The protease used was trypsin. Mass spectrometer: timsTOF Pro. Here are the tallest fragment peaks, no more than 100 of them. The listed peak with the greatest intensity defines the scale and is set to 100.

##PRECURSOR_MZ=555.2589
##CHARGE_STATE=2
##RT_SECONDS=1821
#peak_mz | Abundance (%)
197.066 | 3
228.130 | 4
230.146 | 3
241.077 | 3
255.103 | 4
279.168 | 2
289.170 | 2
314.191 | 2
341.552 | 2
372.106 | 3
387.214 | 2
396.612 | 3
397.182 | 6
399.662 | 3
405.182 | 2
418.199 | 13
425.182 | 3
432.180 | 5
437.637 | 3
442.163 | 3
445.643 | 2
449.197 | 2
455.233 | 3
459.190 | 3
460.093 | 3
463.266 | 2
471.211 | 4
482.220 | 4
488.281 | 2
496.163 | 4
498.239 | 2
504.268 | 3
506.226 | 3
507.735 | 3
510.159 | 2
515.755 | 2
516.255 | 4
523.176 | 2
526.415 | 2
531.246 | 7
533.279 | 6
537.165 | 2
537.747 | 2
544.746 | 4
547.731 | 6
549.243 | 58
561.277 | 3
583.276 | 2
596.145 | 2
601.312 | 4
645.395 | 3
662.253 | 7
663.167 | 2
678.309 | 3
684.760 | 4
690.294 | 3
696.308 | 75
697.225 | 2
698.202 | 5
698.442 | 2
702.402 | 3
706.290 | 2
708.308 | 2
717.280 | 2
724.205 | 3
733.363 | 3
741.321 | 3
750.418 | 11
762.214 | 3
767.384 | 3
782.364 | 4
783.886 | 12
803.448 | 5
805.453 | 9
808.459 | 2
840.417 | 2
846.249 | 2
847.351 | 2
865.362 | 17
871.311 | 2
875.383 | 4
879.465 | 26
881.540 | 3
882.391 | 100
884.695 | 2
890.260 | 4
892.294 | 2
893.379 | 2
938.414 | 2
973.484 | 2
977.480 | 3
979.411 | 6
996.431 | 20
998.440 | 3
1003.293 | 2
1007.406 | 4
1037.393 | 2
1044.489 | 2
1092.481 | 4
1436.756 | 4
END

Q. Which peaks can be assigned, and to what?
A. y6 (882.391); y5 (696.308); y4 (549.243); y7 (996.431); y6-17 (865.362); y3 (418.199); b3-17 (397.182); a4 (533.279); y7-17 (979.411); b2 (228.130); b4 (561.277); y5-18 (678.309)

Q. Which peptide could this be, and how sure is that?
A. LNWFMENR, probability 99%

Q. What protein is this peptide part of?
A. Mannosyl-oligosaccharide glucosidase (PDIGIT_LOCUS1447, A0A9W4XE08), residues 690 to 697.